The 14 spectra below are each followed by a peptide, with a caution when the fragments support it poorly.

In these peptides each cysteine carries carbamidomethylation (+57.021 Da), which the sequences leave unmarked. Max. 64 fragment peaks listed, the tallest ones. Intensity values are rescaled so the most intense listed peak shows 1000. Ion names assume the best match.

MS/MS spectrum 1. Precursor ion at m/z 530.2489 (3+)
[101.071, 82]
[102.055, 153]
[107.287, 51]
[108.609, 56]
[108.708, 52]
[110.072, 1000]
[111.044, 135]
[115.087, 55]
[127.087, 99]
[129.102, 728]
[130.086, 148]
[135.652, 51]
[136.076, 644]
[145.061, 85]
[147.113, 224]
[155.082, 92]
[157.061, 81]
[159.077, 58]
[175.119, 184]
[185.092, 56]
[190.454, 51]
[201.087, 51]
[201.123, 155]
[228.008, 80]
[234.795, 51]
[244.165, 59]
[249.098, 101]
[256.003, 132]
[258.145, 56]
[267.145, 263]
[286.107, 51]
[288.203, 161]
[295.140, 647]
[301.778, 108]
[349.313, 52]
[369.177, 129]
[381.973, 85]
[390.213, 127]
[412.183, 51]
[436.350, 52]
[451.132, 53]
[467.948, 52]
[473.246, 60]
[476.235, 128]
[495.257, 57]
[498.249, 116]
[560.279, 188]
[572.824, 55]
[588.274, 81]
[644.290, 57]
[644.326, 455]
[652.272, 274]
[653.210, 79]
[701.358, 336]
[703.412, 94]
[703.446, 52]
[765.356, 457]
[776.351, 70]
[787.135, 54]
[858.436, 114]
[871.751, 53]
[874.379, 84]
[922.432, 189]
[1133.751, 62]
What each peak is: {"y1": 147.113, "y4": 476.235, "y6": 644.326, "b2": 258.145, "b6": 644.290, "b8": 874.379, "y1-18": 129.102, "y1-17": 130.086, "imm. E": 102.055}
Proposed peptide: KEGEEAETAPAAEEK - 0.90
Matched intensity: 21%; Precursor neutral mass: 1587.725 Da

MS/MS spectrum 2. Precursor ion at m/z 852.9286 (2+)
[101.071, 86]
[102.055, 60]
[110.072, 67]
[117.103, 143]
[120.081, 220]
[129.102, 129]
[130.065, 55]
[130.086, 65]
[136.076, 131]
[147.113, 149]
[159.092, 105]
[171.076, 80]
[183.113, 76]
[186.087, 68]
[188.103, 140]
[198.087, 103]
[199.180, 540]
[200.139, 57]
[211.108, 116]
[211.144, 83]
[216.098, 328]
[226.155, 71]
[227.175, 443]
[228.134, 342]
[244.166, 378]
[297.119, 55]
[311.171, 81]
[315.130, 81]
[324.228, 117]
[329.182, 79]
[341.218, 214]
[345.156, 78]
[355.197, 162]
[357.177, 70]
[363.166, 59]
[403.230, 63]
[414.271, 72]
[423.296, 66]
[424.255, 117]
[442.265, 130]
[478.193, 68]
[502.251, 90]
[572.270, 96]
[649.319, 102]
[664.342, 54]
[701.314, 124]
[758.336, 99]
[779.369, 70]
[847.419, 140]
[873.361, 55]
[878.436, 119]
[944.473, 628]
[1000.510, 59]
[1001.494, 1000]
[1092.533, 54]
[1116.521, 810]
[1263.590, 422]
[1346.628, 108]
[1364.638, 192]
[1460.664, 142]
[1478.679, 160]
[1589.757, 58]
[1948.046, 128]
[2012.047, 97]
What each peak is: {"y1": 147.113, "y2": 244.166, "y3": 341.218, "b2": 216.098, "b3": 363.166, "b14^2": 779.369, "y1-18": 129.102, "y1-17": 130.086, "y2-18": 226.155, "b2-18": 198.087, "b3-18": 345.156, "a2": 188.103, "imm. Q": 101.071, "imm. E": 102.055, "imm. H": 110.072, "imm. F": 120.081}
Proposed peptide: TNFARGHEQHQGPPK via the M+1 peak - 0.35; or anything else - 0.65
Precursor neutral mass: 1703.843 Da (M+1 peak)

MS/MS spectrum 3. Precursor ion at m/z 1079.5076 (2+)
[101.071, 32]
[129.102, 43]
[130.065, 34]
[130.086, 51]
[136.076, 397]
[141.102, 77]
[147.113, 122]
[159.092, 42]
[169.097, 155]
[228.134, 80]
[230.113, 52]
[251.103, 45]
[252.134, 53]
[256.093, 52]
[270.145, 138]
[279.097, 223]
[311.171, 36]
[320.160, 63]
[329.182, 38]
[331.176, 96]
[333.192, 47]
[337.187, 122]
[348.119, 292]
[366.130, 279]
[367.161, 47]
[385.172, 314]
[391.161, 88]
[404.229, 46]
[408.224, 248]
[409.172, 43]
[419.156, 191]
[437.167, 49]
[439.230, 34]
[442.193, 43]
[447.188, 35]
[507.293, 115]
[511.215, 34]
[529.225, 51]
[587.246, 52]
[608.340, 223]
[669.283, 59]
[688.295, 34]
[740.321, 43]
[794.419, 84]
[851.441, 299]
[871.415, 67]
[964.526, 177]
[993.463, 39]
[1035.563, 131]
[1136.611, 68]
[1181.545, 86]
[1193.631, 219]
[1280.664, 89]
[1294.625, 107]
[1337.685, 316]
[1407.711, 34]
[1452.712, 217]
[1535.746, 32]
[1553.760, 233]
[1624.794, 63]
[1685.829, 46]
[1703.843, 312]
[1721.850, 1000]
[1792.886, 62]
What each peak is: none made
Proposed peptide: no peptide assigned
Precursor neutral mass: 2157.001 Da

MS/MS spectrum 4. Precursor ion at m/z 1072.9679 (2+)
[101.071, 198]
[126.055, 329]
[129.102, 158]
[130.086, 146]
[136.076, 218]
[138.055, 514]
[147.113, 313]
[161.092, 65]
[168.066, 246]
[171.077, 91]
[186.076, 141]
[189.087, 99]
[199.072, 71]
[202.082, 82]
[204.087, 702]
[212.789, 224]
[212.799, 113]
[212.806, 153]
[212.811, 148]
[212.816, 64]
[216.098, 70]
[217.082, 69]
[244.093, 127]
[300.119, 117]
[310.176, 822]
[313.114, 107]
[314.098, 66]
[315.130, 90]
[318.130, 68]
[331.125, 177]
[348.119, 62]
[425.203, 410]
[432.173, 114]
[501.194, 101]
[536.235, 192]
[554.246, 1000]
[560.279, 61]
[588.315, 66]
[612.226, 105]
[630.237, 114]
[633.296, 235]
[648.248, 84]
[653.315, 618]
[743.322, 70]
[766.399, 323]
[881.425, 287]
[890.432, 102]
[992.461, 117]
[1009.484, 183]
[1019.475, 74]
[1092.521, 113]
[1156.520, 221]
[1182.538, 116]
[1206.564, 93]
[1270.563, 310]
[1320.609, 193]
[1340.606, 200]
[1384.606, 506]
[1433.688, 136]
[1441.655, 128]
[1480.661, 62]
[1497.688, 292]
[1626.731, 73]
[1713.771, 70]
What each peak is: {"y1": 147.113, "y2": 310.176, "y3": 425.203, "y4": 554.246, "y5": 653.315, "y6": 766.399, "y7": 881.425, "y8": 1009.484, "y9": 1156.520, "y10": 1270.563, "y11": 1384.606, "y12": 1497.688, "y13": 1626.731, "y14": 1713.771, "b2": 189.087, "y1-18": 129.102, "y1-17": 130.086, "y4-18": 536.235, "y8-17": 992.461, "y9-64": 1092.521, "y10-64": 1206.564, "y11-64": 1320.609, "y12-64": 1433.688, "y12-17": 1480.661, "b2-18": 171.077, "b3-17": 300.119, "b5-17": 501.194, "b6-17": 630.237, "b7-17": 743.322, "a2": 161.092, "SE-18 internal": 199.072, "NS internal": 202.082, "SQ internal": 216.098, "SE internal": 217.082, "QD internal": 244.093, "NSE-18 internal": 313.114, "NSE internal": 331.125, "imm. Q": 101.071, "imm. Y": 136.076}
Proposed peptide: TSQNSELNNM[Oxidation]QDLVEDYK via the M+1 peak - 0.90
Matched intensity: 67%; Precursor neutral mass: 2143.921 Da (M+1 peak)

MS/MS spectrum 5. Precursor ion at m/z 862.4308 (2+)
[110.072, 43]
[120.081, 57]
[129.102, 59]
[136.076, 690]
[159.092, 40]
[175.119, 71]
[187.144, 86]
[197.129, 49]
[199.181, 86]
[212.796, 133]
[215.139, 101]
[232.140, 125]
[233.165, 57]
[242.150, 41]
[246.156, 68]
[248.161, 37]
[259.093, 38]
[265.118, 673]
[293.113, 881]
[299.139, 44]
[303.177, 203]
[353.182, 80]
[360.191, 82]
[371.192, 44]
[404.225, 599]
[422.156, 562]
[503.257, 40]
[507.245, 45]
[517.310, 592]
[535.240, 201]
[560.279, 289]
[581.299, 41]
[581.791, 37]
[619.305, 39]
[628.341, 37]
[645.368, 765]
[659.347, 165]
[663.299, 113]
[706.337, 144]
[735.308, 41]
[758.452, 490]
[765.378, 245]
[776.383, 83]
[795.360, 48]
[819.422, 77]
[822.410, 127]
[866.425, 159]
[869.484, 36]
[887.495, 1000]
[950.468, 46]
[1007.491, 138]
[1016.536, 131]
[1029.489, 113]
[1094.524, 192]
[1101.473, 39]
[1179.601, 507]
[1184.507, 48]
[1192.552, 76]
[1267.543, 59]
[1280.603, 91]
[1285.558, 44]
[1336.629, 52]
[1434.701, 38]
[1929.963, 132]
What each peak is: {"y1": 175.119, "y5": 645.368, "y6": 776.383, "y10": 1280.603, "b6": 706.337, "y5-17": 628.341, "imm. F": 120.081}
Proposed peptide: KDVTFDELMIEVER - 0.30; or anything else - 0.70
Precursor neutral mass: 1722.847 Da

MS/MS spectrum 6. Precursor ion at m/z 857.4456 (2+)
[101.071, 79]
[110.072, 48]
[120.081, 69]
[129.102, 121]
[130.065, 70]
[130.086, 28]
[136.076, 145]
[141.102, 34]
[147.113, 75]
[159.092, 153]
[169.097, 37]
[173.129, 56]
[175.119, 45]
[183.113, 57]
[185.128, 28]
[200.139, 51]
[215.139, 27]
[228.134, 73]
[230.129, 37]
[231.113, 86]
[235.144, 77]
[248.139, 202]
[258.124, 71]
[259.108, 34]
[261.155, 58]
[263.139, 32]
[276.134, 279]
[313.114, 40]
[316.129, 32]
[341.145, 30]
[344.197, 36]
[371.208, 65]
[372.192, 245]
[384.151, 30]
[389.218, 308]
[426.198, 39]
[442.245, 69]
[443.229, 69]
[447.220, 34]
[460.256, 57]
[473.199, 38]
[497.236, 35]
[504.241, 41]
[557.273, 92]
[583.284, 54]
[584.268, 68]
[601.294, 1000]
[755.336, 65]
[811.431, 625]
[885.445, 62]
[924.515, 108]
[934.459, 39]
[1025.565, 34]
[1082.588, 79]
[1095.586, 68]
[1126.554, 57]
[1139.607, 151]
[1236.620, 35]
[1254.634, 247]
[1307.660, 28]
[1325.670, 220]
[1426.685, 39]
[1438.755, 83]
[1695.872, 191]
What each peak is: {"y1": 147.113, "y2": 261.155, "y4": 447.220, "y5": 504.241, "y6": 601.294, "y8": 811.431, "y9": 924.515, "y10": 1025.565, "y11": 1082.588, "y12": 1139.607, "b2": 276.134, "b3": 389.218, "b4": 460.256, "y1-18": 129.102, "y1-17": 130.086, "y6-18": 583.284, "y6-17": 584.268, "y13-17": 1236.620, "y14-17": 1307.660, "b2-18": 258.124, "b2-17": 259.108, "b3-18": 371.208, "b3-17": 372.192, "b4-18": 442.245, "b4-17": 443.229, "b5-17": 557.273, "b9-17": 885.445, "b11-17": 1095.586, "a1": 101.071, "a2": 248.139, "LA internal": 185.128, "TL internal": 215.139, "PGGE internal": 341.145, "imm. F": 120.081}
Proposed peptide: QFLANGGTLPLPGGENK via the M+1 peak - 0.90
Matched intensity: 67%; Precursor neutral mass: 1712.877 Da (M+1 peak)

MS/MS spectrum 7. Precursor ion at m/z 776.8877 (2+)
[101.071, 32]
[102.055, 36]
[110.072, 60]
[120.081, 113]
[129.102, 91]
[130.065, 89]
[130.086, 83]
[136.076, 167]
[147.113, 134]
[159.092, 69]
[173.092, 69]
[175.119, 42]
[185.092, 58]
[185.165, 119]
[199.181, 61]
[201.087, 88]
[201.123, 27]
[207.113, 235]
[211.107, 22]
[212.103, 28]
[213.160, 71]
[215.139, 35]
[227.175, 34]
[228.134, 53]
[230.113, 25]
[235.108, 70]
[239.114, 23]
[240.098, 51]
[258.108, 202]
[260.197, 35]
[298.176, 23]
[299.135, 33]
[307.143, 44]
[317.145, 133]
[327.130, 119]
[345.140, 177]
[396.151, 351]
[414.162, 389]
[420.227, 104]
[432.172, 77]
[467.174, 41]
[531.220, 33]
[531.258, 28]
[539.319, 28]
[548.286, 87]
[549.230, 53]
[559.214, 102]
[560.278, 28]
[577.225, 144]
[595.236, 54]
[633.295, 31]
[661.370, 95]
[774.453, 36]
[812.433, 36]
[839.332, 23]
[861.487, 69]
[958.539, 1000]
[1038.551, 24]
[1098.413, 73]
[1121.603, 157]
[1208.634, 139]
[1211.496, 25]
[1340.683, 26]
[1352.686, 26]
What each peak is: none made
Proposed peptide: no confident match
Precursor neutral mass: 1551.761 Da

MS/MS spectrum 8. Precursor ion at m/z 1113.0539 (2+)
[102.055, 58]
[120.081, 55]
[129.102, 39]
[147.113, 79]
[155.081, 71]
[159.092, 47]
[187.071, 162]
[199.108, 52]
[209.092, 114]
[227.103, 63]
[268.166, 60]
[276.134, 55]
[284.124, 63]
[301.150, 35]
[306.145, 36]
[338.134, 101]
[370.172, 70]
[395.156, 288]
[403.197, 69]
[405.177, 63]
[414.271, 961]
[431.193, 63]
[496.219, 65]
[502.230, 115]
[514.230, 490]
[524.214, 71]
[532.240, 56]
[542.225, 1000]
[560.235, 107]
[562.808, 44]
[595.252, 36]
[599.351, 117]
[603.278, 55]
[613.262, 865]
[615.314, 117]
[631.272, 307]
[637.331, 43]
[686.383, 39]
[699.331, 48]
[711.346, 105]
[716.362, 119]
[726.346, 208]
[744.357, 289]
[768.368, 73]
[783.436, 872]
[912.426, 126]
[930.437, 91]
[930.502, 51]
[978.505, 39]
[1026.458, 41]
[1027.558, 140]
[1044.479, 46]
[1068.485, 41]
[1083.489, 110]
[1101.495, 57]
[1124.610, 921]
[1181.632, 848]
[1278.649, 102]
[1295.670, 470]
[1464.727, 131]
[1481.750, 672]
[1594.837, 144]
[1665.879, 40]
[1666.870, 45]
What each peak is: {"y1": 147.113, "y4": 414.271, "y6": 599.351, "y7": 686.383, "y8": 783.436, "y9": 930.502, "y10": 1027.558, "y11": 1124.610, "y11^2": 562.808, "y12": 1181.632, "y13": 1295.670, "y14": 1481.750, "y15": 1594.837, "y16": 1665.879, "b2": 227.103, "b5": 560.235, "b6": 631.272, "b7": 744.357, "b8": 930.437, "b9": 1044.479, "b10": 1101.495, "y1-18": 129.102, "y13-17": 1278.649, "y14-17": 1464.727, "b2-18": 209.092, "b3-18": 338.134, "b4-18": 395.156, "b5-18": 542.225, "b6-18": 613.262, "b7-18": 726.346, "b8-18": 912.426, "b9-18": 1026.458, "b10-18": 1083.489, "a1": 102.055, "a2": 199.108, "a5": 532.240, "a6": 603.278, "a7": 716.362, "GP internal": 155.081, "EG internal": 187.071, "PGI internal": 268.166, "GFA internal": 276.134, "PEG internal": 284.124, "PSGQ internal": 370.172, "EGFA internal": 405.177, "PEGF internal": 431.193, "PEGFA internal": 502.230, "PEGFAI internal": 615.314, "imm. F": 120.081, "imm. W": 159.092, "y16 13C": 1666.870}
Proposed peptide: EPEGFAIWNGPPFPSGQPGIK - 0.99
Matched intensity: 90%; Precursor neutral mass: 2224.093 Da

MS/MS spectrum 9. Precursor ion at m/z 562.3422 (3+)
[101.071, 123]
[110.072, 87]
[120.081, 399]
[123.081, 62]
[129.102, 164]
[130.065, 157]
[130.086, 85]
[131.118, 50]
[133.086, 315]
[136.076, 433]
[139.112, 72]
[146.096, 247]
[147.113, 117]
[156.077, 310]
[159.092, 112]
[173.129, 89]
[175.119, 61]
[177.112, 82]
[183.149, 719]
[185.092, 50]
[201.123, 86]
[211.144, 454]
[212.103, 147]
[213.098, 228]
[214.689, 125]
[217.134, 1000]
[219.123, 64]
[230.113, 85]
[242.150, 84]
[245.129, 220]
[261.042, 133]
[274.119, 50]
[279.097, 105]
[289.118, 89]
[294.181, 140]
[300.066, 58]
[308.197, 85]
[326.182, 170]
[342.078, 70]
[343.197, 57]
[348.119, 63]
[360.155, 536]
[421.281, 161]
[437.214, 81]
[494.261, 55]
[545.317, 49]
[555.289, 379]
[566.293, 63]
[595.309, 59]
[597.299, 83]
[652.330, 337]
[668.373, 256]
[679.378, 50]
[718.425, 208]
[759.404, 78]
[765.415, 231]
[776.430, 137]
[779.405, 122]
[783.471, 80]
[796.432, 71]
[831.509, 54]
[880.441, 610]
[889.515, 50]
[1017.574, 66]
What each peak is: none made
Proposed peptide: no peptide assigned
Precursor neutral mass: 1684.005 Da

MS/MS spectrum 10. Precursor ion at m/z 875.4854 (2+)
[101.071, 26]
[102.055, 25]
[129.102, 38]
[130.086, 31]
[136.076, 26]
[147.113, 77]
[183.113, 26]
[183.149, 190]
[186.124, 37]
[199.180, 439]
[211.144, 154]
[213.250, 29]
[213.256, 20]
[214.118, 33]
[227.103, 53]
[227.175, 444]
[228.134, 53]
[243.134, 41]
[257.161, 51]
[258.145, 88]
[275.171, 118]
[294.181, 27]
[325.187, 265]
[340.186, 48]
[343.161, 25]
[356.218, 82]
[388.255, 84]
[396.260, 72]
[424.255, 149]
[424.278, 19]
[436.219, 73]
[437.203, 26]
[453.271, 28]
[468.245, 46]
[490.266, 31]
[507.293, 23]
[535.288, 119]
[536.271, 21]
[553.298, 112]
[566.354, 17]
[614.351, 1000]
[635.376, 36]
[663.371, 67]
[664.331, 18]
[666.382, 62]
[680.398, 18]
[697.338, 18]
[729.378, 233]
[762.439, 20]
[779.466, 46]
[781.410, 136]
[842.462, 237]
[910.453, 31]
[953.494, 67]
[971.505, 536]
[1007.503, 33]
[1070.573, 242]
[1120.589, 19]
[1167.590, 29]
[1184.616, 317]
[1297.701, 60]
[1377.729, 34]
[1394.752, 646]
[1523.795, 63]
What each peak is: none made
Proposed peptide: no confident match
Precursor neutral mass: 1748.956 Da

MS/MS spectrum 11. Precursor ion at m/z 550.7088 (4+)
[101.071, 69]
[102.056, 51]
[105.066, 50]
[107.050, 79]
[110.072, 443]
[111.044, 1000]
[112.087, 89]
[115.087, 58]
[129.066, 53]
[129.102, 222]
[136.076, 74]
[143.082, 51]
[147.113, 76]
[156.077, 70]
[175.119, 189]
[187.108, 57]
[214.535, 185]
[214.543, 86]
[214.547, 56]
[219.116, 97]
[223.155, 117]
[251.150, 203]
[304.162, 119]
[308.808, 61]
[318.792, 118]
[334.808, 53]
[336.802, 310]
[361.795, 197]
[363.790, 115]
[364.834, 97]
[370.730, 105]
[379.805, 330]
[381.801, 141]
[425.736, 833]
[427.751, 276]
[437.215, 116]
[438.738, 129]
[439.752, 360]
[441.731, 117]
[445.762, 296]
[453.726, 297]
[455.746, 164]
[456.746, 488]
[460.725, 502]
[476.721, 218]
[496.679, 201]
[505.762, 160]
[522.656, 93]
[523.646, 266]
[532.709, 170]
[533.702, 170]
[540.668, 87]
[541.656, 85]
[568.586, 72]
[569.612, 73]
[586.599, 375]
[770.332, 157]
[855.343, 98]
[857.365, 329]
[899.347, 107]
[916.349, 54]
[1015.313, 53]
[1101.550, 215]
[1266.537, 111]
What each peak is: none made
Proposed peptide: not identified
Precursor neutral mass: 2198.806 Da

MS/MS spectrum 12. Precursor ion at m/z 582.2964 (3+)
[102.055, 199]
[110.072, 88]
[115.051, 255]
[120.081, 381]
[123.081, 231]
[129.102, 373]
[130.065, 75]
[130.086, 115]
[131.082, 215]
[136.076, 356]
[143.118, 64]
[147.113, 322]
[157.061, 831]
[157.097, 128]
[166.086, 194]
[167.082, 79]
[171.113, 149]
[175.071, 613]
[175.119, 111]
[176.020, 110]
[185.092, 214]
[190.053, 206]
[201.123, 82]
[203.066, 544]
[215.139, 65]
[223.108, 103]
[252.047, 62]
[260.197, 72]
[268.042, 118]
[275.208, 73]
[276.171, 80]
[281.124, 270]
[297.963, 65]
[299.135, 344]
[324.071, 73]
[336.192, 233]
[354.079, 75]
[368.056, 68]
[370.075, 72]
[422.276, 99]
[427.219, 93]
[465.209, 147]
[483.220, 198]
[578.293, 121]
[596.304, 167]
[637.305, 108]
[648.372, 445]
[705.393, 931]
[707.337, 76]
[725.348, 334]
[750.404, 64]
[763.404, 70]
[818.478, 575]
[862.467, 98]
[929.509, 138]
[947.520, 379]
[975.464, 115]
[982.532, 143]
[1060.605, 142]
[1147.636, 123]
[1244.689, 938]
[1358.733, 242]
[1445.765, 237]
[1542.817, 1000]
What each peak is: none made
Proposed peptide: no reliable match
Precursor neutral mass: 1743.867 Da

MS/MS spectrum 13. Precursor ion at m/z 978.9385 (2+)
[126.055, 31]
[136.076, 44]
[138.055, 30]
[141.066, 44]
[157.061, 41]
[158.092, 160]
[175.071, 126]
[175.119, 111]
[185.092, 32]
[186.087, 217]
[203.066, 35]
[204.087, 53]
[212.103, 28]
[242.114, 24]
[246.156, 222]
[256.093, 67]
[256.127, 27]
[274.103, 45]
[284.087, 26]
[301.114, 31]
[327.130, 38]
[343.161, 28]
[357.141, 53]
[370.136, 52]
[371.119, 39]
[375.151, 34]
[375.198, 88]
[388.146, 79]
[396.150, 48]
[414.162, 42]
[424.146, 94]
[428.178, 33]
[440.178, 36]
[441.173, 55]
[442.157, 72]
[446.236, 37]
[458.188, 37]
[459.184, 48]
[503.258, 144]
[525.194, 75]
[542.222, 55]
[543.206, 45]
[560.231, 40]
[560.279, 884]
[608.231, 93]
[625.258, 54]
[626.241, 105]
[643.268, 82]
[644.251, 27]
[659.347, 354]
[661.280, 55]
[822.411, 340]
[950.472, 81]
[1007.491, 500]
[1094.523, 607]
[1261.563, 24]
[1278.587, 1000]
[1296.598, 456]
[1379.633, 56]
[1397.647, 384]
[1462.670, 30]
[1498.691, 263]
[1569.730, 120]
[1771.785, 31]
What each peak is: none made
Proposed peptide: unidentified
Precursor neutral mass: 1955.862 Da

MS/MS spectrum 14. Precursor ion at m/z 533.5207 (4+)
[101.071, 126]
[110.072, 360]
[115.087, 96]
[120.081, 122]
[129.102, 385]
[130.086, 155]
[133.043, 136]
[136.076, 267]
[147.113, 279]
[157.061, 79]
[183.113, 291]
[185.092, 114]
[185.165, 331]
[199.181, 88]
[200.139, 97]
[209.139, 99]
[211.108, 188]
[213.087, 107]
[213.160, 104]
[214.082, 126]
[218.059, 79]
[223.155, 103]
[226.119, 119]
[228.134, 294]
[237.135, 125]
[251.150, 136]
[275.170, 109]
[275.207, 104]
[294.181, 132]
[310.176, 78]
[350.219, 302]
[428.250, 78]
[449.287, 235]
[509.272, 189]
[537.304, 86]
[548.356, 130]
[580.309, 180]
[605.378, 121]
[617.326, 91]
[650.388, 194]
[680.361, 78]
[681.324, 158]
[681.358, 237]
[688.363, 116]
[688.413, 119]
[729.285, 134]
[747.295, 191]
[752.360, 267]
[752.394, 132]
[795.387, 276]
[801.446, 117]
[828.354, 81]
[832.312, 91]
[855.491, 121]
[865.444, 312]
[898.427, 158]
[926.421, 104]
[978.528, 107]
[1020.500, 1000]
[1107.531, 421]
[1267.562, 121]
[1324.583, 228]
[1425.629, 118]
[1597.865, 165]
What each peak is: {"y1": 147.113, "y2": 275.207, "y6": 681.324, "y7": 752.360, "y8": 865.444, "y9": 978.528, "b2": 228.134, "y1-18": 129.102, "y1-17": 130.086, "y6-64": 617.326, "y7-64": 688.363, "y8-64": 801.446, "b2-17": 211.108, "b12-18^2": 681.358, "a2": 200.139, "imm. Q": 101.071}
Proposed peptide: LNPDEDKQNVLLAGM[Oxidation]SDKK - 0.90
Matched intensity: 27%; Precursor neutral mass: 2130.054 Da

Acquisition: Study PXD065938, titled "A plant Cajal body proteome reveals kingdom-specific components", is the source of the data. Species: Nicotiana benthamiana. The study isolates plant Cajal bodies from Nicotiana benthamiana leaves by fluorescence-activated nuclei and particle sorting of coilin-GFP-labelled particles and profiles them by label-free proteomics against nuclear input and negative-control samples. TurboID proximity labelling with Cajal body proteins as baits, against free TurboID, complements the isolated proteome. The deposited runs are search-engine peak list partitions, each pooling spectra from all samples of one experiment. Proteolysis was carried out with trypsin. Where isotope peaks gave a fragment's charge, it was converted to its singly charged m/z.